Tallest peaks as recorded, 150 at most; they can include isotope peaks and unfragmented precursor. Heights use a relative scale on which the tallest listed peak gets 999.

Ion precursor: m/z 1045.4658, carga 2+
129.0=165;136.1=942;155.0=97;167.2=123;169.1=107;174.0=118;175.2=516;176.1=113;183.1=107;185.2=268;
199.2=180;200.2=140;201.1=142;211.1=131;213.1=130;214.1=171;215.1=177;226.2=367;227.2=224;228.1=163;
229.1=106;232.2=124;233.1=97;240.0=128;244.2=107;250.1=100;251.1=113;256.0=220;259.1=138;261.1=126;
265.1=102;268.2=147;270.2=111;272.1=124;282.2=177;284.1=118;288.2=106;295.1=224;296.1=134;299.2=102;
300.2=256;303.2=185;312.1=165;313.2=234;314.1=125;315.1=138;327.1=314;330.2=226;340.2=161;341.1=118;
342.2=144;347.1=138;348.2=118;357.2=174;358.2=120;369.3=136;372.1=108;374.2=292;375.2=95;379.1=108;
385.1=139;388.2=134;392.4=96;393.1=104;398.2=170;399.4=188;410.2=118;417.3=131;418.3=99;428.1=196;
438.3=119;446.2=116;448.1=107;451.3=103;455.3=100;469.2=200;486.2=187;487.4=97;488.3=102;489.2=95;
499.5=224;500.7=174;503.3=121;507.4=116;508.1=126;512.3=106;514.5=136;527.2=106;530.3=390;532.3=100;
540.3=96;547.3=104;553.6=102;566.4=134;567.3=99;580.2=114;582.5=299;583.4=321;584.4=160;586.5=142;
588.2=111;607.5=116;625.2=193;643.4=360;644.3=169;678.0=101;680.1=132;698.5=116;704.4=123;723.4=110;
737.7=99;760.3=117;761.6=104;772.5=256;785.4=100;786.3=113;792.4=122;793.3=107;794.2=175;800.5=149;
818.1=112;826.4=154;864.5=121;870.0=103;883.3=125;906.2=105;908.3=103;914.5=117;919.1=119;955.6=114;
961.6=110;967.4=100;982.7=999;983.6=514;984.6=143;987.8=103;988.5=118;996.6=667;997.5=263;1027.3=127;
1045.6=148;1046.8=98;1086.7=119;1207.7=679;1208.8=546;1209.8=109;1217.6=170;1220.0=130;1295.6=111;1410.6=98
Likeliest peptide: [+42.0106]-MENS[+79.9663]PDSPQPLELGVAAGR (confidence 95%) / [+42.0106]-MENSPDS[+79.9663]PQPLELGVAAGR (confidence 5%)
These differ only in where the modification sits.
Formula: C84H137N24O34PS
Precursor mass error: -0.8 ppm
Protein's organism: Mus musculus
Observed mass: 2088.917 Da
Order not fixed by the main ion series: E2-N3, S4-S7, P8-Q9, P10-L11, G14-V15
Peak identities for the leading candidate: 175.2 y1 | 232.2 y2 | 374.2 y4 | 530.3 y6 | 643.4 y7 | 772.5 y8 | 982.7 y10 | 1207.7 y12 | 174.0 b1 | 417.3 b3 | 883.3 b7 | 215.1 y2-NH3 | 512.3 y6-H2O | 486.2 b4-H3PO4 | 583.4 b5-H3PO4 | 785.4 b7-H3PO4 | 303.2 b2 or y3 | 996.6 precursor-H3PO4²⁺ | 375.2 y4 13C | 584.4 b5-H3PO4 13C | 644.3 y7 13C | 983.6 y10 13C | 1208.8 y12 13C

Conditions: Derived from Mus musculus. MS instrument: Orbitrap Fusion Lumos. Fragment masses are of low resolution, good to about 0.5 m/z.